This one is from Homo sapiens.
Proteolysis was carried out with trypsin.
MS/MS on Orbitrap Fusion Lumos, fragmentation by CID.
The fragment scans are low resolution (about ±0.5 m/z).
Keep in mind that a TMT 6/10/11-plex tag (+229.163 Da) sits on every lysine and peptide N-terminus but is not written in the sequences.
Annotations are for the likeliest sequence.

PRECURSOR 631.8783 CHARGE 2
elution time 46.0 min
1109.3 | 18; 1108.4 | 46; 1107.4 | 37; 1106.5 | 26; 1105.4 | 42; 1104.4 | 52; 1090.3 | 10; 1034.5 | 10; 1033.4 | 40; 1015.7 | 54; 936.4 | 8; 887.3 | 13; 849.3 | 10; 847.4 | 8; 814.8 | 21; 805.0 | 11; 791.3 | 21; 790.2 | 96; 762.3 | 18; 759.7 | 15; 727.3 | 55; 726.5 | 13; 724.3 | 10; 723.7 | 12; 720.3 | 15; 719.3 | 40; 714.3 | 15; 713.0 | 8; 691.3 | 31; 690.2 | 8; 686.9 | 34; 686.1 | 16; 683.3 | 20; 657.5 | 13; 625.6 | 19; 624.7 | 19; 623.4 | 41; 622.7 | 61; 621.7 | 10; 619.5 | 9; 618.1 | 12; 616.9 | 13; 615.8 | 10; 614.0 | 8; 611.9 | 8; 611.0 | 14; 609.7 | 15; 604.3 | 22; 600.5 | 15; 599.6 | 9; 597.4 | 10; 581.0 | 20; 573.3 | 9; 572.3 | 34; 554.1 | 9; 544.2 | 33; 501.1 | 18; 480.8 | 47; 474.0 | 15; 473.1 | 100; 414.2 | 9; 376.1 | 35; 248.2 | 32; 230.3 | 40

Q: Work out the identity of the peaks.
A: 376.1 y1 +K; 544.2 y3 +AP; 691.3 y4 +F; 762.3 y5 +A; 849.3 y6 +S; 936.4 y7 +S; 414.2 b2 +PS; 501.1 b3 +S; 572.3 b4 +A; 719.3 b5 +F; 790.2 b6 +A; 887.3 b7 +P; 554.1 b4-18; 473.1 a3 or y2; 622.7 parent-18^2+; 573.3 b4 isotope; 720.3 b5 isotope; 791.3 b6 isotope

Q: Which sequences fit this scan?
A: PSSAFAPK 0.90; DAQVFPK 0.05
More than one peptide fits the precursor and some of the fragments.

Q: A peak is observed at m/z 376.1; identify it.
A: The peak at m/z 376.1 belongs to y1, i.e. the last residue (K), charge 1+.

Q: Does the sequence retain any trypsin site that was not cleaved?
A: Zero.

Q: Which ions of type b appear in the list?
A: b2, b3, b4, b5, b6 and b7.

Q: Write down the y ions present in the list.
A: y1, y3, y4, y5, y6 and y7.